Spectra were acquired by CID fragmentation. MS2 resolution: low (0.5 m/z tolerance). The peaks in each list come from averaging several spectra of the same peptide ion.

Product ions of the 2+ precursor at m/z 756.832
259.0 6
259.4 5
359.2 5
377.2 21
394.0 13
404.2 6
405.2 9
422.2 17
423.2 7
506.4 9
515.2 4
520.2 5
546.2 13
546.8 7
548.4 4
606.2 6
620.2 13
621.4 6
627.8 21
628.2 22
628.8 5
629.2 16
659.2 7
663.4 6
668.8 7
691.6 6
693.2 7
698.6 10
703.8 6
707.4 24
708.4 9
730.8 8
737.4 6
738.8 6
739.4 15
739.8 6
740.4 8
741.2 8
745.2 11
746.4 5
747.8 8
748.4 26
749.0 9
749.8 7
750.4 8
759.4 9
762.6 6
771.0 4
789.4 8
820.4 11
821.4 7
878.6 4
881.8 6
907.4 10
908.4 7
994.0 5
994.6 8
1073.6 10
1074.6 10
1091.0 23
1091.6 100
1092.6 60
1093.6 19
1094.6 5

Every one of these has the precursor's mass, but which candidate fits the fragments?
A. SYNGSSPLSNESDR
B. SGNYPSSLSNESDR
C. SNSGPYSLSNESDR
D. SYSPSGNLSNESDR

B fits best. Compare the matched b and y ions: 9 for A, 14 for B, 8 for C and 6 for D.

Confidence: almost certain, 99%
Peaks accounted for: 377.2 y3 +SDR | 506.4 y4 +E | 620.2 y5 +N | 707.4 y6 +S | 820.4 y7 +L | 907.4 y8 +S | 994.6 y9 +S | 1091.6 y10 +P | 546.2 y10^2+ | 628.2 y11^2+ +Y | 259.0 b3 +SGN | 422.2 b4 +Y | 606.2 b6 +PS | 693.2 b7 +S | 359.2 y3-H2O | 1073.6 y10-H2O | 404.2 b4-H2O | 405.2 b4-NH3 | 789.4 b8-NH3 | 747.8 p-H2O^2+ | 708.4 y6 iso1 | 821.4 y7 iso1 | 908.4 y8 iso1 | 1092.6 y10 iso1